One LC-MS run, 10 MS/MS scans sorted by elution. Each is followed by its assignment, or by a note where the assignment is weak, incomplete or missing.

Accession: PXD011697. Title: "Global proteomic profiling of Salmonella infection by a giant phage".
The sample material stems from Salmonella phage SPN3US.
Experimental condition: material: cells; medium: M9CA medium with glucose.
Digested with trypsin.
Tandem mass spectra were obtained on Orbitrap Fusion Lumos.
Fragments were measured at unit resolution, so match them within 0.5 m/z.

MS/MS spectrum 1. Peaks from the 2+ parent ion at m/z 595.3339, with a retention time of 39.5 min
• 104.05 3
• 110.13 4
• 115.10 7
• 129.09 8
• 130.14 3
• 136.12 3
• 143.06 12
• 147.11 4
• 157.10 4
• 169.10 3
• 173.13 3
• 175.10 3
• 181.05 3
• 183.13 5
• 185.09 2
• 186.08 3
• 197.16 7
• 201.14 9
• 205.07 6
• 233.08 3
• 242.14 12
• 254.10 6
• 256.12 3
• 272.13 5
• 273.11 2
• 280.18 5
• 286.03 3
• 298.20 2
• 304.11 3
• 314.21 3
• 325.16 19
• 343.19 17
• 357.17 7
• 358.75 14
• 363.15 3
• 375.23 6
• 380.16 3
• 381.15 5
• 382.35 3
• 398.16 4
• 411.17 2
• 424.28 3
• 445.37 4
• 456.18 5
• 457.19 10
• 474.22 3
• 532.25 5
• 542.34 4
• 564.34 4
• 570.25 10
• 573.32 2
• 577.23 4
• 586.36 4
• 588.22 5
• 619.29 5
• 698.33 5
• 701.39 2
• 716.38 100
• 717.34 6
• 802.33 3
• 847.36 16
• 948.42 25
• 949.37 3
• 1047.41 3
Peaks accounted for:
M immonium: 104.05
a2: 115.10
y1-H2O: 129.09
b2: 143.06
y1: 147.11
b3: 242.14
b4-H2O: 325.16
b4: 343.19
y6(2+): 358.75
y3: 445.37
b5-H2O: 456.18
b5: 474.22
y4: 532.25
y5: 619.29
y6-H2O: 698.33
y6: 716.38
y7: 847.36
y8: 948.42
y8 isotope: 949.37
Likeliest peptide: AAVTMPSSK(cam)LK, medium
Measured neutral mass: 1188.653 Da

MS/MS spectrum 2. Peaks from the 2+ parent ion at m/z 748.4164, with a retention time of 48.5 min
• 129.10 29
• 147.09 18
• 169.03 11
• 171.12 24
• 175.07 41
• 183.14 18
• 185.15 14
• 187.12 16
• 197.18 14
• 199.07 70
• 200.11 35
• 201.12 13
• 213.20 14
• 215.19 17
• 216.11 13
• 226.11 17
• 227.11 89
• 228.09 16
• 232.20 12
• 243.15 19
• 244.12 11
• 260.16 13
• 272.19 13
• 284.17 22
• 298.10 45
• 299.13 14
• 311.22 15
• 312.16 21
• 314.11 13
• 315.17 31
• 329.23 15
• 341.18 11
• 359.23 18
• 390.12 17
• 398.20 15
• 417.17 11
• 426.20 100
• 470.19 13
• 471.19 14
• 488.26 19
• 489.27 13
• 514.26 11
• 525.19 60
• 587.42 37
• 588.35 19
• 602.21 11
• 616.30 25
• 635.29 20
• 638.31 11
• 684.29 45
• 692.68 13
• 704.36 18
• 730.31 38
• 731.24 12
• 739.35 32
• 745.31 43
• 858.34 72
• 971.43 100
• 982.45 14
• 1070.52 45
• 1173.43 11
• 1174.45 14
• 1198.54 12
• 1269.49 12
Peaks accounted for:
y1: 175.07
a2: 199.07
b2: 227.11
b3: 298.10
a4: 398.20
y3: 417.17
b4: 426.20
y4-H2O: 470.19
y4-NH3: 471.19
y4: 488.26
b5: 525.19
y5: 616.30
y11(2+): 635.29
b6: 638.31
precursor-H2O(2+): 739.35
y6: 745.31
y7: 858.34
y8: 971.43
y9: 1070.52
y10: 1198.54
Likeliest peptide: (+26)-AEAQVIIEQANKR, fairly high
Measured neutral mass: 1494.818 Da

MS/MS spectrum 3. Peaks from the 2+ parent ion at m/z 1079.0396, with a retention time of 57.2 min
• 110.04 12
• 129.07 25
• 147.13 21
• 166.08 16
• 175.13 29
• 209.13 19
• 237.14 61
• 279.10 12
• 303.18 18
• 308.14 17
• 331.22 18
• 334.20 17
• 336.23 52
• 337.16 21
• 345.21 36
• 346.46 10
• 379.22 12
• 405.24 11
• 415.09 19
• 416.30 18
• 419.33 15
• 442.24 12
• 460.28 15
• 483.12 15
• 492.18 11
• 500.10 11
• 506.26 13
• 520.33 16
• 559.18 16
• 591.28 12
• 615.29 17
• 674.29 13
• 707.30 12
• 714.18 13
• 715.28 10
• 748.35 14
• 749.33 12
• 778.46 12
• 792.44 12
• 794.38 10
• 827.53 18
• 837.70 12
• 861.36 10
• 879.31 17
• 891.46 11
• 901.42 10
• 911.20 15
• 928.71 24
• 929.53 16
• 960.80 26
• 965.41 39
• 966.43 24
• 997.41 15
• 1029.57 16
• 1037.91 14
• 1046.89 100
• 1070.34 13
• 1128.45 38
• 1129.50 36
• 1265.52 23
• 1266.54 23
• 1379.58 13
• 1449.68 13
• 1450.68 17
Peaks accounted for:
H immonium: 110.04
y1: 175.13
a2: 209.13
b2: 237.14
a3: 308.14
b3: 336.23
y3: 345.21
b4: 483.12
b6: 707.30
b7: 778.46
y15(2+): 837.70
b8: 891.46
y16(2+): 911.20
y9: 965.41
y9 isotope: 966.43
y10: 1128.45
y11: 1265.52
y11 isotope: 1266.54
y13: 1449.68
Likeliest peptide: VHVM(ox)SHALHYGTSVFEGIR via the M+1 peak, high
Elemental formula: C96H146N28O27S
Measured neutral mass: 2156.065 Da (M+1 peak)

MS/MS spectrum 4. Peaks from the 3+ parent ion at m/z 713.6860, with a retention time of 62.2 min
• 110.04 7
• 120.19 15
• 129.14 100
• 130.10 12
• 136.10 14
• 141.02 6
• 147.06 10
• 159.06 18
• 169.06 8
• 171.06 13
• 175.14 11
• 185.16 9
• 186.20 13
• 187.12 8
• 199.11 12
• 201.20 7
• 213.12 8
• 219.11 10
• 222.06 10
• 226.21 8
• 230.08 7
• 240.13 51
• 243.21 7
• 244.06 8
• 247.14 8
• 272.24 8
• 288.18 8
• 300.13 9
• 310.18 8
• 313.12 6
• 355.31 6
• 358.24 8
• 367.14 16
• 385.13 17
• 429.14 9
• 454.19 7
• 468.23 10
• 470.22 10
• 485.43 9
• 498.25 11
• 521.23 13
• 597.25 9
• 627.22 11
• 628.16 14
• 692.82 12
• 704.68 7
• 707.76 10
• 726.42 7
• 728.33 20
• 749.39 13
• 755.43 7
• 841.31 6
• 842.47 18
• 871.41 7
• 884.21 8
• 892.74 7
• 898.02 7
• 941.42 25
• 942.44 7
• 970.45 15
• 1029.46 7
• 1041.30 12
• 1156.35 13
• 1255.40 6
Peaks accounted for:
y1-H2O: 129.14
Y immonium: 136.10
y1: 147.06
W immonium: 159.06
a2: 230.08
b2-H2O: 240.13
y2: 310.18
b3: 355.31
y4: 468.23
y9(2+): 521.23
y5: 597.25
y11(2+) or y16(3+): 628.16
y12(2+): 692.82
precursor-H2O(3+): 707.76
y6: 728.33
y13(2+): 749.39
b6: 755.43
y14(2+): 842.47
y15(2+): 892.74
y16(2+): 941.42
y8: 970.45
y9: 1041.30
y10: 1156.35
y11: 1255.40
Likeliest peptide: EKPTWLEVDAGK(cam)MEGTYK, medium
Measured neutral mass: 2138.036 Da

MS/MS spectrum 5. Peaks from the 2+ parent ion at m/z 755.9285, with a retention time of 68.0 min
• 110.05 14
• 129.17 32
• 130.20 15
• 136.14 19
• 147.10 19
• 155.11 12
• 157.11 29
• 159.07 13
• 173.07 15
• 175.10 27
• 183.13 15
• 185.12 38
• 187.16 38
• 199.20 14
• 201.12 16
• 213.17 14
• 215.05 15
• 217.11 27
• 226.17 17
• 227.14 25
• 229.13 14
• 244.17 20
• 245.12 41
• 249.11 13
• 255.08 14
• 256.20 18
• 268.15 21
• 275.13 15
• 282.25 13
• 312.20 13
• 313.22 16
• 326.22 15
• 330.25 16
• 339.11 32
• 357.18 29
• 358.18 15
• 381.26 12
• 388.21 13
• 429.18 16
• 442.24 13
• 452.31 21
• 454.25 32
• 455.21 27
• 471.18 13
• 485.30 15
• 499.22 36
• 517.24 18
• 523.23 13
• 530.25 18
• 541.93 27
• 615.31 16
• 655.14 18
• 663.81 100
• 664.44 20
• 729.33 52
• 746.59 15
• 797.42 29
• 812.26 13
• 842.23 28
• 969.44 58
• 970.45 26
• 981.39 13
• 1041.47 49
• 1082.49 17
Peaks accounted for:
y1: 147.10
a2: 157.11
b2: 185.12
y2-NH3: 201.12
b3: 256.20
y3: 275.13
b4-H2O: 339.11
b4: 357.18
y4: 388.21
a5: 442.24
b5-H2O: 452.31
y5-H2O: 499.22
y5: 517.24
b6-H2O: 523.23
y13(2+): 663.81
y7: 729.33
y9: 970.45
y10: 1041.47
Likeliest peptide: LAATIAQLPDQ(deam)IGAK, high
Elemental formula: C67H115N17O22
Measured neutral mass: 1509.842 Da

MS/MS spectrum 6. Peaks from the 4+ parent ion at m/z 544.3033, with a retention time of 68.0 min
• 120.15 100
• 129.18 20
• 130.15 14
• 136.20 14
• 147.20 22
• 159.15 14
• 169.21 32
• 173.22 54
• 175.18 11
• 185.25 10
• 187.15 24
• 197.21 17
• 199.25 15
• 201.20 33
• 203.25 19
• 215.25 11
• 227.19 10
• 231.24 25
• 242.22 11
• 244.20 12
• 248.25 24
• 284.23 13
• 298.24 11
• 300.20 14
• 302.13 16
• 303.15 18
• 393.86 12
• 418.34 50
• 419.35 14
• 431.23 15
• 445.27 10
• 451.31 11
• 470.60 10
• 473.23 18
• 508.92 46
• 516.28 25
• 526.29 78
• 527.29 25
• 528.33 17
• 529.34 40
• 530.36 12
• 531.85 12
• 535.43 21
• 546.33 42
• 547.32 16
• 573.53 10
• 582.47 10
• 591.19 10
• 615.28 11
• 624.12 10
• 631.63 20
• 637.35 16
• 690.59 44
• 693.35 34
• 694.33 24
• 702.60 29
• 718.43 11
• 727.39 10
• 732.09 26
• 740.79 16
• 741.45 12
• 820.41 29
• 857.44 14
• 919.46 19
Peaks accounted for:
F immonium: 120.15
y1-H2O: 129.18
y1: 147.20
a2: 173.22
b2: 201.20
y2-NH3: 231.24
y2: 248.25
b3: 300.20
y4: 418.34
y4 isotope: 419.35
y5-NH3: 529.34
y5-NH3 isotope: 530.36
b10(2+): 531.85
y5: 546.33
y5 isotope: 547.32
b11-H2O(2+): 573.53
b11(2+): 582.47
b12-H2O(2+): 624.12
b6: 637.35
b13(2+): 690.59
y6: 693.35
b14-H2O(2+): 732.09
Likeliest peptide: SLVSHLKPVTTTDTFQGLTK via the M+1 peak, high
Elemental formula: C97H161N25O31
From protein: Putative DNA-directed RNA polymerase beta subunit 4 (SPN3US_0240, G5DEY3)
Protein positions: 17-36
Measured neutral mass: 2173.184 Da (M+1 peak)

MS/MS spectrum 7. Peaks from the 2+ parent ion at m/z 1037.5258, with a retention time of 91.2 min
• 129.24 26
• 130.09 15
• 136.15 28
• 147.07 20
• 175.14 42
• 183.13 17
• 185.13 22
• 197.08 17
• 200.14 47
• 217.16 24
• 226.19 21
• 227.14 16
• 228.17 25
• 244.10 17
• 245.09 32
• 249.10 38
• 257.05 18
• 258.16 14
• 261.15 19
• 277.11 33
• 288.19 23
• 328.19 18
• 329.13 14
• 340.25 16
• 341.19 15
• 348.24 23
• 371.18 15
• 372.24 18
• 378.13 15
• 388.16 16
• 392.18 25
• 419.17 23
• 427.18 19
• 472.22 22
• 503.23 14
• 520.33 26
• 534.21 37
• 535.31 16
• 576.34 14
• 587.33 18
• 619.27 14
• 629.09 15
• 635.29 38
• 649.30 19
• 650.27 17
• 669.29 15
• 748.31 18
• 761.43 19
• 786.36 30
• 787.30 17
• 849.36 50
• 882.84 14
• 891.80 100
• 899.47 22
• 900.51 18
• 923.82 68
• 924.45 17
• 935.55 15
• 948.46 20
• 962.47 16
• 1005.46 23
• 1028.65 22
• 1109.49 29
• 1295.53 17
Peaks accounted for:
y1: 175.14
a2: 200.14
b2: 228.17
y2: 288.19
b4: 472.22
y4: 534.21
y4 isotope: 535.31
b5: 619.27
y5: 649.30
y6: 786.36
y6 isotope: 787.30
y7: 899.47
y15(2+): 923.82
Likeliest peptide: NIPFM(ox)SGPQWLHDFVLR via the M+1 peak, fairly high
Elemental formula: C97H141N25O24S
Measured neutral mass: 2073.037 Da (M+1 peak)

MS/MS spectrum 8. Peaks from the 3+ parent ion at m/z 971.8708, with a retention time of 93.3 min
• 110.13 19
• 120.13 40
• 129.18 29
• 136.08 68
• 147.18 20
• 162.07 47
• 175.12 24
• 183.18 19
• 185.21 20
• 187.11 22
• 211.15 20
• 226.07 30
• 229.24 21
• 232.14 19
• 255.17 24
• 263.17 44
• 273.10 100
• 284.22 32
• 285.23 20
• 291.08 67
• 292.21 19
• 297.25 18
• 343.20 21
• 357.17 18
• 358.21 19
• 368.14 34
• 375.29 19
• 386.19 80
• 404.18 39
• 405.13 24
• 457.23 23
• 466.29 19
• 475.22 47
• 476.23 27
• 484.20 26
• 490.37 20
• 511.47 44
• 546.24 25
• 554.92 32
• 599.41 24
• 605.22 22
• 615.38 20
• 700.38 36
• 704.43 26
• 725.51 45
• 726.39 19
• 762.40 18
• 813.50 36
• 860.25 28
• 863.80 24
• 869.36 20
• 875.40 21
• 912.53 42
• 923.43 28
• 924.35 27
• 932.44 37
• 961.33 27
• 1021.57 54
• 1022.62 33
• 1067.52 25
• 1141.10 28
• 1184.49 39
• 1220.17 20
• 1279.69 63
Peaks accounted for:
H immonium: 110.13
F immonium: 120.13
Y immonium: 136.08
a1: 162.07
y1: 175.12
a2: 263.17
b2-H2O: 273.10
b2: 291.08
b3-H2O: 386.19
b3: 404.18
b4-H2O: 457.23
b4: 475.22
y4-H2O: 484.20
b5: 546.24
y5: 599.41
y6: 700.38
y13(2+): 704.43
b7-H2O: 762.40
y7: 813.50
y8: 912.53
a9 or y17-H2O(2+): 923.43
y17(2+): 932.44
y20(2+): 1067.52
y21(2+): 1141.10
y22(2+): 1184.49
y23(2+): 1220.17
y12: 1279.69
Likeliest peptide: (ac)-FTIAASFGNVHGVYKPGNVVLTPTILR, fairly high
Elemental formula: C136H213N35O36
Measured neutral mass: 2912.591 Da

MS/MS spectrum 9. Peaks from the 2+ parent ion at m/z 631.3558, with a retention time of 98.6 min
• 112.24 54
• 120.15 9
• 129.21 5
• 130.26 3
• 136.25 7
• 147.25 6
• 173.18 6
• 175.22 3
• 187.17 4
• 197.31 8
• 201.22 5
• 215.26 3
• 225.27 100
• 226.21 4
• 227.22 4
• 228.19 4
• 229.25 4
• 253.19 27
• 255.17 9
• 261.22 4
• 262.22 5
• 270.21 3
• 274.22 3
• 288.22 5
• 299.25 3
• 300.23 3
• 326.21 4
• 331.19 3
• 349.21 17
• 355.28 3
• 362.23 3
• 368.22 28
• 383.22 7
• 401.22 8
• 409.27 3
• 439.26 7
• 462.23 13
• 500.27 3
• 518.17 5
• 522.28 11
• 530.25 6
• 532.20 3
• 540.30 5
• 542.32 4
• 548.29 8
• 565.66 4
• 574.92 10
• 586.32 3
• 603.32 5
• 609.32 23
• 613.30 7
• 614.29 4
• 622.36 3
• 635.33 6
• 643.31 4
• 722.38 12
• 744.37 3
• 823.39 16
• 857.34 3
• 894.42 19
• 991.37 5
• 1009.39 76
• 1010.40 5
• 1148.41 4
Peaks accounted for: no assignments
Likeliest peptide: unknown
Measured neutral mass: 1260.697 Da

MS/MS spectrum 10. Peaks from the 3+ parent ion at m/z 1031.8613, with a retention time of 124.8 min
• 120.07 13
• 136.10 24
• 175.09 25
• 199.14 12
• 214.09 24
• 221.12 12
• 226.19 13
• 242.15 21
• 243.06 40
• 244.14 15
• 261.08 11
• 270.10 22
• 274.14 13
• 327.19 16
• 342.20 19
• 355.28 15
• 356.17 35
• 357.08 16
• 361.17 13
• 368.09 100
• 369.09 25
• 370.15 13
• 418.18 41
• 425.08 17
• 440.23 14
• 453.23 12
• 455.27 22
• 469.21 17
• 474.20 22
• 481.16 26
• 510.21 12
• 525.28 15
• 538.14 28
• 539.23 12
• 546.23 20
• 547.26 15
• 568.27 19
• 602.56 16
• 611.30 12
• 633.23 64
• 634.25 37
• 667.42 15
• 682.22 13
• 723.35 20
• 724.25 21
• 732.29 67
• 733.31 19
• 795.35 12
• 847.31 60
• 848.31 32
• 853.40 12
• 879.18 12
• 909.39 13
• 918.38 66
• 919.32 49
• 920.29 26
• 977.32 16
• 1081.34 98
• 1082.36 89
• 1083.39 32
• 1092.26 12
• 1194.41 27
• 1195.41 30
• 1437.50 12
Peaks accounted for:
Y immonium: 136.10
y1: 175.09
b2: 221.12
y2: 274.14
y3: 361.17
b3: 368.09
b3 isotope: 369.09
y4: 418.18
b4: 481.16
b5: 538.14
b5 isotope: 539.23
y5: 546.23
y6: 633.23
b14(2+): 723.35
y7: 732.29
y7 isotope: 733.31
y8: 847.31
y8 isotope: 848.31
y9: 918.38
y9 isotope: 919.32
b10: 977.32
y10: 1081.34
y11: 1194.41
y27(2+): 1437.50
Likeliest peptide: GYM(ox)IGPN(deam)GAVNLQIIVNQLYADVSQGSVR, very low
Measured neutral mass: 3092.562 Da